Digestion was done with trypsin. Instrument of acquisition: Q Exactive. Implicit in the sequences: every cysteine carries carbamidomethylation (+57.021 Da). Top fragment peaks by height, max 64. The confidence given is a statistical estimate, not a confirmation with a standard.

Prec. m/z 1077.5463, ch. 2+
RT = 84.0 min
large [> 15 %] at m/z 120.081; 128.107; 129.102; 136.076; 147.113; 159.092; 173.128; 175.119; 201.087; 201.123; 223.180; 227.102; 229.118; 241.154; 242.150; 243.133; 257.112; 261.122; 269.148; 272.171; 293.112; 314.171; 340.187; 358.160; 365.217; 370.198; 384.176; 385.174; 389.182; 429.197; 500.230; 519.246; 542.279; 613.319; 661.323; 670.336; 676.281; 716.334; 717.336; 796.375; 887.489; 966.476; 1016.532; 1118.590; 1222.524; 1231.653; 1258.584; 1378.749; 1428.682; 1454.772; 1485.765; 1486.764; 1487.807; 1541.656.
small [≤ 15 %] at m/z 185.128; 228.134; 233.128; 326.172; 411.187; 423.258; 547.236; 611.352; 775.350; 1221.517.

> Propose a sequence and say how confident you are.
1. DLEALAIGLYEGIDEEYLK [0.99]

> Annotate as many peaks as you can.
129.102 = y1-H2O+ | 136.076 = imm(Y) | 147.113 = y1+ | 201.123 = a2+ | 229.118 = b2+ | 242.150 = int. AIG | 314.171 = int. LEA | 358.160 = b3+ | 411.187 = b4-H2O+ | 423.258 = y3+ | 429.197 = b4+ | 542.279 = b5+ | 613.319 = b6+ | 796.375 = y6+ | 966.476 = y8+ | 1258.584 = y10+ | 1428.682 = y12+

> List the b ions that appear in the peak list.
b2, b3, b4, b5 and b6.

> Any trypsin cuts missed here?
None were missed.

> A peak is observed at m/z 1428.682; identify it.
You are looking at y12+ at m/z 1428.682, which corresponds to the last 12 residues (GLYEGIDEEYLK), charge 1+.